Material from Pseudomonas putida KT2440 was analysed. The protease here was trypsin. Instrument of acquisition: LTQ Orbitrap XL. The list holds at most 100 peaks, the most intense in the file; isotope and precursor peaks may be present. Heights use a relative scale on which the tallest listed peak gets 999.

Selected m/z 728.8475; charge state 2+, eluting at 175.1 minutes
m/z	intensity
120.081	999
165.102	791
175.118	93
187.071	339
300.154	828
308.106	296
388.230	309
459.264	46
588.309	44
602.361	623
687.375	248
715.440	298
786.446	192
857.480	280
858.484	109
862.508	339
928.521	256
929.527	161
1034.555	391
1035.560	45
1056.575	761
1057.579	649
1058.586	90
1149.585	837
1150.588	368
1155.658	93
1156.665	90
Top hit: FC[+57.0215]DGDFITLGGVR
Match confidence: almost certain, 99%
Other candidates: -
Chemical formula: C64H97N17O20S
Monoisotopic mass: 1455.6816 Da
Backbone bonds with an ion: 7 of 12
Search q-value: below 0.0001
Source protein: 2-C-methyl-D-erythritol 2,4-cyclodiphosphate synthase (ispF, Q88MF3)
Location: 12-24
Protein's organism: Pseudomonas putida
Precursor neutral mass: 1455.680 Da
Residues the ladder does not order: F1-C2, G4-D5, T8-L9, G10-V12
Labelled peaks: 120.08 Imm-F, 1149.59 y11, 602.36 y6, 1034.56 y10, 1150.59 y11 isotope, 862.51 y8, 388.23 y4, 715.44 y7, 308.11 b2, 175.12 y1, 1035.56 y10 isotope
Another precursor seems to contribute: DALVGAAAVVEAVNR/2 at m/z 727.90, with 187.07 b2, 300.15 b3, 459.26 y4, 588.31 y5, 687.38 y6, 786.45 y7, 857.48 y8, 928.52 y9, 1056.58 y11